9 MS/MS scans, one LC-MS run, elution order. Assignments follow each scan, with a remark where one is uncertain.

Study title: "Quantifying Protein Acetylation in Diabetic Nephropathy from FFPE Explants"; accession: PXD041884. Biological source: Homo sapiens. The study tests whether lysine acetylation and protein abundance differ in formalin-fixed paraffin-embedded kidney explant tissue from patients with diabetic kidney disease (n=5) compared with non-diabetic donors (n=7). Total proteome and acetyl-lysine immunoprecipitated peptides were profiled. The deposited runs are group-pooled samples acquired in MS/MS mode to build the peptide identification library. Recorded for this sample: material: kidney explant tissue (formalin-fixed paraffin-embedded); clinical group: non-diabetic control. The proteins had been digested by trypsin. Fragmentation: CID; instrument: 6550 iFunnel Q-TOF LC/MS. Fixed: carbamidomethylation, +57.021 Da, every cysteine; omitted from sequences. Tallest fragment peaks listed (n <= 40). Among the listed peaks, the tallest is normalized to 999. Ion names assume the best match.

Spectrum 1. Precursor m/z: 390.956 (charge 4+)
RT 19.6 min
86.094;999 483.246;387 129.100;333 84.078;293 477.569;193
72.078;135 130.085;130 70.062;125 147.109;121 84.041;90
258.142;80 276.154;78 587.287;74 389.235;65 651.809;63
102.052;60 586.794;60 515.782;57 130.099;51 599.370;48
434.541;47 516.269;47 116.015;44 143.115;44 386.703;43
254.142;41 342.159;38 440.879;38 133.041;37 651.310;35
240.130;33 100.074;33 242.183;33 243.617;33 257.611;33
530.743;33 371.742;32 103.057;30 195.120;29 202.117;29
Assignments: none made
Matches: unknown

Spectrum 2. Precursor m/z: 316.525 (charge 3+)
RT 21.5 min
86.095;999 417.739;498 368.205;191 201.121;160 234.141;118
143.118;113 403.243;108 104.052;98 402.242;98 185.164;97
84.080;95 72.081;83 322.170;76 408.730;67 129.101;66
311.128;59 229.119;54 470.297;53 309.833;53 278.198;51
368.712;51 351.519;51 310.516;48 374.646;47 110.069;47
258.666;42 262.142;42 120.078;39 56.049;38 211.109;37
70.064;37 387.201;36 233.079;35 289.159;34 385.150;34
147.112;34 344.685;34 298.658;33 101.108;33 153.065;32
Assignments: 147.112 (y1 +K), 234.141 (y2 +S), 368.205 (y6++), 417.739 (y7++ +V), 470.297 (b4), 129.101 (y1-H2O), 408.730 (y7-H2O++), 185.164 (a2), 310.516 (precursor-H2O+++), 201.121 (int. DL-CO), 229.119 (int. DL), 72.081 (imm V), 84.080 (imm K-NH3), 86.095 (imm L/I), 101.108 (imm K), 104.052 (imm M)
Matches: {"IVK[+14.0157]DLMSK": "fair", "IVKD[+14.0157]LMSK": "speculative"}
These differ only in where the modification sits.

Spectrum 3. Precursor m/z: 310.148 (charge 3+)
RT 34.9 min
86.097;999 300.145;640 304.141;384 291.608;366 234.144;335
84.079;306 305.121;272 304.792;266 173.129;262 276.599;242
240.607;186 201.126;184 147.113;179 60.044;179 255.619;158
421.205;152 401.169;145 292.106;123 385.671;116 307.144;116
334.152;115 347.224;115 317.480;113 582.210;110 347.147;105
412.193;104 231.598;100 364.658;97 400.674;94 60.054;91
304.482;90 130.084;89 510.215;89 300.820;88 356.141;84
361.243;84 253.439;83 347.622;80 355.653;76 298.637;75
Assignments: 147.113 (y1 +K), 234.144 (y2 +S), 347.224 (y3 +I), 307.144 (y5++ +LD[+37.9469]), 364.658 (y6++ +D), 421.205 (y7++ +L), 201.126 (b2 +SL), 582.210 (b5 +DLD[+37.9469]), 130.084 (y1-NH3), 298.637 (y5-NH3++), 355.653 (y6-H2O++), 356.141 (y6-NH3++), 412.193 (y7-H2O++), 60.044 (a1), 173.129 (a2), 304.141 (precursor-H2O+++), 84.079 (imm K-NH3), 86.097 (imm L/I)
Matches: {"SLDLDISK and a calcium ion in place of two protons (+37.947 Da), position not fixed by the fragments": "good"}

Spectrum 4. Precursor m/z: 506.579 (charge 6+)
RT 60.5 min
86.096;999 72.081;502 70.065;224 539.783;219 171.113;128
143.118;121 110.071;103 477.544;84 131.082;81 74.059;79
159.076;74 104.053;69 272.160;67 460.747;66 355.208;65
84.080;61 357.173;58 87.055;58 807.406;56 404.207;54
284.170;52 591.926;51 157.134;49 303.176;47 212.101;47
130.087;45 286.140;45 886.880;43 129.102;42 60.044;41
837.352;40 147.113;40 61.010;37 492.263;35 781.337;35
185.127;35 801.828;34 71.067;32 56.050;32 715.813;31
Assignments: 147.113 (y1 +K), 74.059 (y1++), 284.170 (y2 +H), 355.208 (y3 +A), 492.263 (y4 +H), 303.176 (y5++ +L), 807.406 (y7 +SD), 404.207 (y7++), 460.747 (y8++ +L), 539.783 (y10++ +SA), 171.113 (b2 +VA), 286.140 (b3 +D), 357.173 (b4 +A), 715.813 (b14++), 781.337 (b15++ +M), 886.880 (b17++ +PN), 129.102 (y1-H2O), 130.087 (y1-NH3), 143.118 (a2), 131.082 (int. SA-CO), 157.134 (int. AL-CO), 159.076 (int. SA), 185.127 (int. AL), 212.101 (int. PN), 272.160 (int. ALS), 60.044 (imm S), 70.065 (imm P), 72.081 (imm V), 84.080 (imm K-NH3), 86.096 (imm L/I), 87.055 (imm N), 104.053 (imm M), 110.071 (imm H)
Matches: {"VADALTNAVAHVDDMPNALSALSDLHAHK with a potassium ion in place of a proton (+37.956 Da); the site is not settled": "good"}

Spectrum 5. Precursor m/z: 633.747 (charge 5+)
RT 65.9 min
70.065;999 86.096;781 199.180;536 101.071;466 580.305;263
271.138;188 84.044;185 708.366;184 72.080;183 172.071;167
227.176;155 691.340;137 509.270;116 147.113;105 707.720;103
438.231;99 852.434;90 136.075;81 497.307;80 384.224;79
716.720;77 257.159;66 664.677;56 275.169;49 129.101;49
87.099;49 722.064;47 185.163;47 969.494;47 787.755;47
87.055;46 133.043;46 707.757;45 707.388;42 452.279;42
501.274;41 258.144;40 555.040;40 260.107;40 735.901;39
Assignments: 147.113 (y1 +K), 275.169 (y2 +Q), 438.231 (y3 +Y), 509.270 (y4 +A), 580.305 (y5 +A), 708.366 (y6 +Q), 501.274 (y9++ +PPV), 852.434 (y22+++), 227.176 (b2 +LL), 497.307 (b5 +GNV), 722.064 (b19+++), 129.101 (y1-H2O), 257.159 (y2-H2O), 258.144 (y2-NH3), 691.340 (y6-NH3), 199.180 (a2), 172.071 (int. GN), 260.107 (int. VC), 271.138 (int. GNV), 384.224 (int. LGNV), 70.065 (imm P), 72.080 (imm V), 84.044 (imm Q-NH3), 86.096 (imm L/I), 87.055 (imm N), 101.071 (imm Q), 133.043 (imm C(cam)), 136.075 (imm Y), 87.099 (imm L/I isotope)
Matches: {"LLGNVLVCVLAHHFGK[+14.0157]E[+14.0157]FTPPVQAAYQK": "speculative"}

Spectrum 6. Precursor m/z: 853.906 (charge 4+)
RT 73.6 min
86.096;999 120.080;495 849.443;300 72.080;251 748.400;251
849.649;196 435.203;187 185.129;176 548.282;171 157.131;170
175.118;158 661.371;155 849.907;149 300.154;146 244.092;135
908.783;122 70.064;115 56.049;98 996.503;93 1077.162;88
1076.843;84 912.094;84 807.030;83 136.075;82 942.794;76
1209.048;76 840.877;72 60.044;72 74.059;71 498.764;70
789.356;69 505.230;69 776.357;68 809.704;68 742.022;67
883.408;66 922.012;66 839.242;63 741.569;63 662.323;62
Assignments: none made
Matches: no reliable match

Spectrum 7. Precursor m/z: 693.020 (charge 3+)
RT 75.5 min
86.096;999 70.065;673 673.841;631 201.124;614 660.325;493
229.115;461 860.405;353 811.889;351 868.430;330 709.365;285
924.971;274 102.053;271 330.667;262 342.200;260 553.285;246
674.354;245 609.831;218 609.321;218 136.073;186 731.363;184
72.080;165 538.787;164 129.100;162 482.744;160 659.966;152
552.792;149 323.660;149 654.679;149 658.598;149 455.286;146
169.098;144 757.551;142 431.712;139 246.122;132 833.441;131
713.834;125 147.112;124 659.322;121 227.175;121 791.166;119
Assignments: 660.325 (y5), 330.667 (y5++), 731.363 (y6 +A), 860.405 (y7 +E), 811.889 (y14++), 868.430 (y15++ +I), 924.971 (y16++ +L), 654.679 (y17+++ +I), 229.115 (b2 +DI), 342.200 (b3 +L), 455.286 (b4 +I), 201.124 (a2), 169.098 (int. AP), 227.175 (int. IL), 70.065 (imm P), 72.080 (imm V), 86.096 (imm L/I), 102.053 (imm E)
Matches: {"DILIVVGNEIIEAPMAWR plus a calcium ion in place of two protons (+37.947 Da), site not determined": "tentative"}

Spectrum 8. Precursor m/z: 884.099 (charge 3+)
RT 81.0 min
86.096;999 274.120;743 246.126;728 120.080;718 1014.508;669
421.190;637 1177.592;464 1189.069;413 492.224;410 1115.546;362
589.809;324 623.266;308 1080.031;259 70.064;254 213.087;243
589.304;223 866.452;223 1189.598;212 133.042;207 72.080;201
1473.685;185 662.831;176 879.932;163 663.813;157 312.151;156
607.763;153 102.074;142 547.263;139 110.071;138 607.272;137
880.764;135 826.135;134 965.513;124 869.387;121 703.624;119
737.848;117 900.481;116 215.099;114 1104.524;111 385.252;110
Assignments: 385.252 (y3 +LPR), 866.452 (y8), 965.513 (y9 +V), 1177.592 (y11 +PD), 589.304 (y11++), 662.831 (y12++ +F), 1014.508 (y19++), 1080.031 (y20++ +M), 1115.546 (y21++ +A), 1189.069 (y22++ +F), 274.120 (b2 +CL), 421.190 (b3 +F), 492.224 (b4 +A), 623.266 (b5 +M), 1473.685 (b13), 133.042 (a1), 246.126 (a2), 213.087 (int. PD), 215.099 (int. DV), 312.151 (int. PDV), 70.064 (imm P), 72.080 (imm V), 86.096 (imm L/I), 120.080 (imm F), 589.809 (y11++ isotope)
Matches: {"CLFAMPETAIGLFPDVGGGYFLPR plus a sodium ion in place of a proton (+21.982 Da), site not determined": "tentative"}

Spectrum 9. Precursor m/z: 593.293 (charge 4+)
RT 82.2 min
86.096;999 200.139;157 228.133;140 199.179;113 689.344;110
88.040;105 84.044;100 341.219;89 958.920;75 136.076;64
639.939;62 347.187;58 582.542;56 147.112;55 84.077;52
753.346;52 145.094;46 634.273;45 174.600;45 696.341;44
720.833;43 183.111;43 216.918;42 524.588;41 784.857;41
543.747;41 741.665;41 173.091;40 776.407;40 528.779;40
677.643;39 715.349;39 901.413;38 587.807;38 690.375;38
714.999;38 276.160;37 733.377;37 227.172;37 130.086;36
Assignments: 147.112 (y1 +K), 276.160 (y2 +E), 347.187 (y3 +A), 689.344 (y6 +DNI), 901.413 (y15++), 958.920 (y16++ +D), 228.133 (b2 +LN), 341.219 (b3 +L), 130.086 (y1-NH3), 200.139 (a2), 84.044 (imm E-H2O), 86.096 (imm L/I), 88.040 (imm D), 136.076 (imm Y)
Matches: {"LNLLDLDYELAEQLDNIAEK plus a potassium ion in place of a proton (+37.956 Da), site not determined": "tentative"}